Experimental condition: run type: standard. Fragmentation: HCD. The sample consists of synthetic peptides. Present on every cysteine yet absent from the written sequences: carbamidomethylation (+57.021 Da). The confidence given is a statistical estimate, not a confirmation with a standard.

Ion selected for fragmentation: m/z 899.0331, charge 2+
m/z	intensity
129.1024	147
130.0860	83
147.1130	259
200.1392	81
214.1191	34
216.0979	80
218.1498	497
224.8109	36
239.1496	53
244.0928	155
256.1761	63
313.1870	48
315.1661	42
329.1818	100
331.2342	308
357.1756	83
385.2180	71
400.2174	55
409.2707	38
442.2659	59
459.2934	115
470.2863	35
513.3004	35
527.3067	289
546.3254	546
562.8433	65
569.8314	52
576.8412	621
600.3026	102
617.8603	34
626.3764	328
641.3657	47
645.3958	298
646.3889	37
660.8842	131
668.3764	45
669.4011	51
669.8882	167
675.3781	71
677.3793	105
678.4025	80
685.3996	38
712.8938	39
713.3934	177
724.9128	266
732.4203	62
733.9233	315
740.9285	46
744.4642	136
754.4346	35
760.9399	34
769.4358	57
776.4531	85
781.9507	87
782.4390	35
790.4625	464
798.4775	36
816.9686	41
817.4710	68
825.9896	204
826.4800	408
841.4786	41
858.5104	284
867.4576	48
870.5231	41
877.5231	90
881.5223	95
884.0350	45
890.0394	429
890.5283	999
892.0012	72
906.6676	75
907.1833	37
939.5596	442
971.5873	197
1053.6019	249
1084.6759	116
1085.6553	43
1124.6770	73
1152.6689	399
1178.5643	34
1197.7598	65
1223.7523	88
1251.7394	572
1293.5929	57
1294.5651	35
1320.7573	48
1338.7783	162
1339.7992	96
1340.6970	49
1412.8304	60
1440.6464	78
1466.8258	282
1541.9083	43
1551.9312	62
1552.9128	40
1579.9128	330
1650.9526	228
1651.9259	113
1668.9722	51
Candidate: VRESQLLLNVVSQLAK
Match confidence: high
Other candidates: nothing close
Modifications: none
Formula: C79H141N23O24
Matched intensity: 83%
Order not fixed by the main ion series: V1-R2, S4-Q5
Fragment ions: 129.1024 -> y1-H2O, 130.0860 -> y1-NH3, 147.1130 -> y1, 200.1392 -> y2-H2O, 214.1191 -> internal-NV, 216.0979 -> internal-SQ, 218.1498 -> y2, 239.1496 -> b2-NH3, 256.1761 -> b2, 313.1870 -> internal-NVV, 315.1661 -> internal-VSQ, 329.1818 -> internal-SQL, 331.2342 -> y3, 385.2180 -> b3, 400.2174 -> internal-NVVS, 442.2659 -> y4-NH3, 459.2934 -> y4, 470.2863 -> b8 2+, 527.3067 -> b9 2+, 546.3254 -> y5, 576.8412 -> b10 2+, 600.3026 -> b5, 617.8603 -> b11-NH3 2+, 626.3764 -> b11 2+, 645.3958 -> y6, 660.8842 -> b12-H2O 2+, 669.8882 -> b12 2+, 685.3996 -> a6, 713.3934 -> b6, 724.9128 -> b13-H2O 2+, 733.9233 -> b13 2+, 744.4642 -> y7, 781.9507 -> b14-NH3 2+, 790.4625 -> b14 2+, 816.9686 -> b15-H2O 2+, 817.4710 -> b15-NH3 2+, 825.9896 -> b15 2+, 826.4800 -> b7, 841.4786 -> y8-NH3, 858.5104 -> y8, 890.0394 -> precursor-H2O 2+, 890.5283 -> precursor-NH3 2+, 939.5596 -> b8, 971.5873 -> y9, 1053.6019 -> b9, 1084.6759 -> y10, 1124.6770 -> a10, 1152.6689 -> b10, 1197.7598 -> y11, 1223.7523 -> a11, 1251.7394 -> b11, 1320.7573 -> b12-H2O, 1338.7783 -> b12, 1412.8304 -> y13, 1466.8258 -> b13, 1541.9083 -> y14, 1551.9312 -> a14, 1579.9128 -> b14, 1650.9526 -> b15